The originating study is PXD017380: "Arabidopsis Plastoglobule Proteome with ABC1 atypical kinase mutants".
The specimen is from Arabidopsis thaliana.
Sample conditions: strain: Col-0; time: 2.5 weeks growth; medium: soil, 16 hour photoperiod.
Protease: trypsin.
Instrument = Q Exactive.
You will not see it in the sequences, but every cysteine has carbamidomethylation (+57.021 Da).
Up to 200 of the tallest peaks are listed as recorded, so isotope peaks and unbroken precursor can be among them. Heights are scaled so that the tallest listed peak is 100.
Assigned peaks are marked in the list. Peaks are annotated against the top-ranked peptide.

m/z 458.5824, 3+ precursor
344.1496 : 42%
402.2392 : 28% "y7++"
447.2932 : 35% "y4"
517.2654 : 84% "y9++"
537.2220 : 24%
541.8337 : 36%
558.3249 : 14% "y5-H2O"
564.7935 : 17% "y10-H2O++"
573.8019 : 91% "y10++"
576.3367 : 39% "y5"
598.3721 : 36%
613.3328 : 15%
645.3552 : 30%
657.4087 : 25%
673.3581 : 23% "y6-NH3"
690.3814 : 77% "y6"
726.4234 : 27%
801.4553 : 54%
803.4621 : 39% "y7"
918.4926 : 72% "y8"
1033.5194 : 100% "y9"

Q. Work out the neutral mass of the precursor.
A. 1372.725 Da, which is the difference m/z − 1.00728 multiplied by 3.

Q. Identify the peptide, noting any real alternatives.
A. NILDDLNEATKK - confident

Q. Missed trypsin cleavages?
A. Missed sites: 1, after K11.

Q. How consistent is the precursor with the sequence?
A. That is an error of +4.0 ppm, since the calculated m/z is 458.5805.